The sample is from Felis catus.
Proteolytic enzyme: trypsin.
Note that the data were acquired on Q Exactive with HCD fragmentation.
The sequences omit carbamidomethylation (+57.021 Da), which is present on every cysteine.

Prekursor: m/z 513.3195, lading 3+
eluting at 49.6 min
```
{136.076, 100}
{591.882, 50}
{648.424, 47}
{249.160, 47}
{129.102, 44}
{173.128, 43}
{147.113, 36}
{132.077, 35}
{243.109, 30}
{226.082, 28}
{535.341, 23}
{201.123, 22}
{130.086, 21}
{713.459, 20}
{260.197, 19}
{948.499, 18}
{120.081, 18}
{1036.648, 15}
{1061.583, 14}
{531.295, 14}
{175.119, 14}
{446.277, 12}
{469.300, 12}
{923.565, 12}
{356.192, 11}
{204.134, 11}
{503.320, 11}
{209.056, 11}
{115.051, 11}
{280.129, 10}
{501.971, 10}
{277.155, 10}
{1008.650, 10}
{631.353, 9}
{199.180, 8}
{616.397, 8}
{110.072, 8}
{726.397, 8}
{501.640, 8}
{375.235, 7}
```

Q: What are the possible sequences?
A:
- NQLITRVPLGSVIK 0.99

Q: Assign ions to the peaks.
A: 591.882 -> y11²⁺, 648.424 -> y12²⁺, 129.102 -> y1-H2O, 147.113 -> y1, 243.109 -> b2, 226.082 -> b2-NH3, 535.341 -> y10²⁺, 130.086 -> y1-NH3, 713.459 -> y7, 260.197 -> y2, 356.192 -> b3, 503.320 -> y5, 616.397 -> y6

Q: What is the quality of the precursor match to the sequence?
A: The theoretical m/z is 513.3190, which gives an error of +1.0 ppm.

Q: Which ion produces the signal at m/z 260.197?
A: m/z 260.197 is y2: the last 2 residues (IK), charge 1+.

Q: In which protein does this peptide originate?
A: Amine oxidase (MAOB, A0ABI7VS46), residues 285 to 298.

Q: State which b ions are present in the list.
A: b2 and b3.